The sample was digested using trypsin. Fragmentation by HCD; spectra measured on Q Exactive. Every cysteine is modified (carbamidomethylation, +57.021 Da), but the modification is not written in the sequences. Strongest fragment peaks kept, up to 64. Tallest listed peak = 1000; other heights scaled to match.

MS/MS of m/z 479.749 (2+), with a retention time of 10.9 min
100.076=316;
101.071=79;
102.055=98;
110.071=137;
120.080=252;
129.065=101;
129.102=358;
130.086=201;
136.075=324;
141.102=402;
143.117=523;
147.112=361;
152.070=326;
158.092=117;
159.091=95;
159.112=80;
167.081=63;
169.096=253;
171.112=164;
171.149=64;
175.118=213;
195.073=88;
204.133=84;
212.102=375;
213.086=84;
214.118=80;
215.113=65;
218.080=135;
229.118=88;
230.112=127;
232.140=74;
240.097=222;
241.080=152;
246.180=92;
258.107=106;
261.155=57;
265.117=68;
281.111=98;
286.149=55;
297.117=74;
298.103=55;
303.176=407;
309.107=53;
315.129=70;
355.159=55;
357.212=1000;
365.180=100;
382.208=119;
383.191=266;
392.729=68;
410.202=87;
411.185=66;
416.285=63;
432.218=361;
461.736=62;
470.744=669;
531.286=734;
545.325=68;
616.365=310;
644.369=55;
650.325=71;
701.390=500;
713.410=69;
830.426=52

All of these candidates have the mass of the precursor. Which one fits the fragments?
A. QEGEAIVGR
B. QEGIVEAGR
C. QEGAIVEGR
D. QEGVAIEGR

QEGIVEAGR, listed as B. b and y ions that find a matching peak: 7 for A, 10 for B, 7 for C and 7 for D.

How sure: very strong
Annotated peaks: a1 (101.071) | imm. E (102.055) | y1-NH3 (158.092) | y1 (175.118) | y2-NH3 (215.113) | a2 (230.112) | y2 (232.140) | b2-H2O (240.097) | b2-NH3 (241.080) | b2 (258.107) | y3-NH3 (286.149) | b3-H2O (297.117) | b3-NH3 (298.103) | y3 (303.176) | b3 (315.129) | b4-H2O (410.202) | b4-NH3 (411.185) | y4 (432.218) | p-H2O 2+ (470.744) | y5 (531.286) | y6 (644.369) | y7 (701.390) | y8 (830.426)